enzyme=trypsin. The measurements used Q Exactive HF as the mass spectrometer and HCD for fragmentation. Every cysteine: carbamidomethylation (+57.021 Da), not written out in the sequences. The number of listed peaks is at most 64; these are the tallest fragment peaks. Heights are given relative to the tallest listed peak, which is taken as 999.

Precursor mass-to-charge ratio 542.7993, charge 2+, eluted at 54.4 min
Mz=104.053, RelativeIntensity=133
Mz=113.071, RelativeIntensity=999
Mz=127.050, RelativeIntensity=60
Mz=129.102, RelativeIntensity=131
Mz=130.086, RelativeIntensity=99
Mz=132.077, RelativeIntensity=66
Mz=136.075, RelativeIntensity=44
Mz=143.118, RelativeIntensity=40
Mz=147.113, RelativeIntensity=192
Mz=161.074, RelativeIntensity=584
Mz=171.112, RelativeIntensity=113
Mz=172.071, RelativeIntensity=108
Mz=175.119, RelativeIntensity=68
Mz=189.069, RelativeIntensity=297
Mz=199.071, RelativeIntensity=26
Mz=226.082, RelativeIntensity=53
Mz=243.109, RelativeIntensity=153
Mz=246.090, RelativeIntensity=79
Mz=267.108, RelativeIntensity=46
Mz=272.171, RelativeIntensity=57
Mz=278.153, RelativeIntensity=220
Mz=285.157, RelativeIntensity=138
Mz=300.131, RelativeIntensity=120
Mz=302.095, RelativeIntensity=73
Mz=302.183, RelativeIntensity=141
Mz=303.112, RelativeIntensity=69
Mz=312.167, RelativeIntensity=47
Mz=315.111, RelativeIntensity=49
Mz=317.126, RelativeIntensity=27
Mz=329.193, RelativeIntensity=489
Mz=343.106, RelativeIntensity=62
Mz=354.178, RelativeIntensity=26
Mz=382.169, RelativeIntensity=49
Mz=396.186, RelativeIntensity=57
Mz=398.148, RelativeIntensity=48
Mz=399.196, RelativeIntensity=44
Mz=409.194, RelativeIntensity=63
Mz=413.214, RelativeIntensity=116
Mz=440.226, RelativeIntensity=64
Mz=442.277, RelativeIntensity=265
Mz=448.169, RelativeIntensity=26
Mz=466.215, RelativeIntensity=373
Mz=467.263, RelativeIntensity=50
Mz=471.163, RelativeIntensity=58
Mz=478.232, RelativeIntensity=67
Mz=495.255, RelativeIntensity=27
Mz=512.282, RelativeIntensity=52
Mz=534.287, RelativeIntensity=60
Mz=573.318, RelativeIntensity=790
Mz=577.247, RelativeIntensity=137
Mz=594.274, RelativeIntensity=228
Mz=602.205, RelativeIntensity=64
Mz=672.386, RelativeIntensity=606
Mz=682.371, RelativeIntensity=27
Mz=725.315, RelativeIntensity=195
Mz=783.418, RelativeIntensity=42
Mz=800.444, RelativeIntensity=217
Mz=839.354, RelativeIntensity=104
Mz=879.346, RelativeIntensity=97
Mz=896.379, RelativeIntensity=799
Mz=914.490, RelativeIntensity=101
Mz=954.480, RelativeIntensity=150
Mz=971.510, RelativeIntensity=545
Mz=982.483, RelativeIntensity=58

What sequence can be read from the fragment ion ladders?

The precursor, m/z 542.7993 with charge state 2+, has neutral mass 1083.584 Da.

The y ladder begins at 19.018 (water plus a proton) and is read from the C-terminus:
y1 175.119: +156.101 = R
y2 272.171: +97.052 = P
y3 329.193: +57.022 = G
y4 442.277: +113.084 = L/I
y5 573.318: +131.041 = M
y6 672.386: +99.068 = V
y7 800.444: +128.058 = Q
y8 914.490: +114.046 = N
y9 971.510: +57.020 = G
Taking the last y ion from MH+ leaves 113.08 = L/I

Here is the b series, read from the N-terminus and starting from a proton (1.007):
b2 171.112: +170.105 = a gap, perhaps A + V, or G + L/I
b3 285.157: +114.045 = N
b4 413.214: +128.057 = Q
b5 512.282: +99.068 = V

The peptide IGNQVMLGPR is the match, with a theoretical mass of 1083.586 Da. Telling L from I takes more than these masses.

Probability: 0.99
Ions assigned: 175.119 = y1; 272.171 = y2; 329.193 = y3; 442.277 = y4; 573.318 = y5; 672.386 = y6; 800.444 = y7; 914.490 = y8; 971.510 = y9; 171.112 = b2; 285.157 = b3; 413.214 = b4; 512.282 = b5; 312.167 = y3-NH3; 783.418 = y7-NH3; 954.480 = y9-NH3; 396.186 = b4-NH3; 495.255 = b5-NH3; 143.118 = a2; 534.287 = p-NH3 2+; 300.131 = internal-GNQ; 399.196 = internal-GNQV; 104.053 = immonium M
Likely interfering peptide: GMGNMQGMMK [z=2] - 147.113 = y1; 189.069 = b2; 246.090 = b3; 278.153 = y2; 409.194 = y3; 466.215 = y4; 594.274 = y5; 725.315 = y6; 839.354 = y7; 896.379 = y8